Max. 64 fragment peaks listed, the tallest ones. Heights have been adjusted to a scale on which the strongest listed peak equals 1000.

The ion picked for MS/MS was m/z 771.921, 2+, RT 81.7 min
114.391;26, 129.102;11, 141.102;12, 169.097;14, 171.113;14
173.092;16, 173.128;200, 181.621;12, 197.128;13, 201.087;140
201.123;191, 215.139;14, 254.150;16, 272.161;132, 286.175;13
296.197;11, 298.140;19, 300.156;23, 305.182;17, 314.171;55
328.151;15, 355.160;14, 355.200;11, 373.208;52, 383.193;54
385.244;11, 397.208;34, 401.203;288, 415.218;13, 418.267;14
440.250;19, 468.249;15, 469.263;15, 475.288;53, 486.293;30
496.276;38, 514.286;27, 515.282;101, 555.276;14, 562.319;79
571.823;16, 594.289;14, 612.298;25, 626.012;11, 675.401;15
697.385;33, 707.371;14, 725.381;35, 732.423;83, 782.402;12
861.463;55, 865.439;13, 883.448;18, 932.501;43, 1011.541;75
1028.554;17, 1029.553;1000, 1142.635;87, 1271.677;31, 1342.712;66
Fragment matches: 305.182 y3, 418.267 y4, 475.288 y5, 562.319 y6, 675.401 y7, 732.423 y8, 861.463 y9, 932.501 y10, 1029.553 y11, 515.282 y11(2+), 1142.635 y12, 571.823 y12(2+), 1271.677 y13, 1342.712 y14, 201.123 b2, 272.161 b3, 401.203 b4, 514.286 b5, 129.102 y1-18, 1011.541 y11-18, 254.150 b3-18, 383.193 b4-18, 496.276 b5-18, 173.128 a2, 373.208 a4, 486.293 a5, 141.102 internal-PA-28, 169.097 internal-PA, 171.113 internal-VA, 173.092 internal-AE-28, 201.087 internal-AE, 298.140 internal-PAE, 300.156 internal-VAE, 314.171 internal-AEI, 355.160 internal-PAEG, 555.276 internal-PAEGLS
Leading candidate: TVAEIPAEGLSGLGTK
Probability: 99%
Formula: C67H115N17O24; Calculated mass: 1541.8301 Da; Matched intensity: 88%; Bond coverage: 12 of 15; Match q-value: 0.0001; Peptide ends: one end was not made by the enzyme; Order not shown by the fragments: T1-V2, G14-K16

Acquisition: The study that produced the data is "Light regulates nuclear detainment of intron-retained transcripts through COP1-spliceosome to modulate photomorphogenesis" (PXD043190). Species sampled: Arabidopsis thaliana. Immunoprecipitation of tagged DCS proteins, on-bead Lys-C/trypsin digestion, StageTip cleanup; Easy-nLC 1200 with a 35 cm C18 column, 75 min gradient; Orbitrap Eclipse DDA with HCD fragmentation and ion-trap MS2. Experimental condition: genotype: DCS1 overexpression (YFP tag); treatment: immunoprecipitation bait DCS1 (YFP tag). The digest was prepared with trypsin. Fragmentation used: HCD.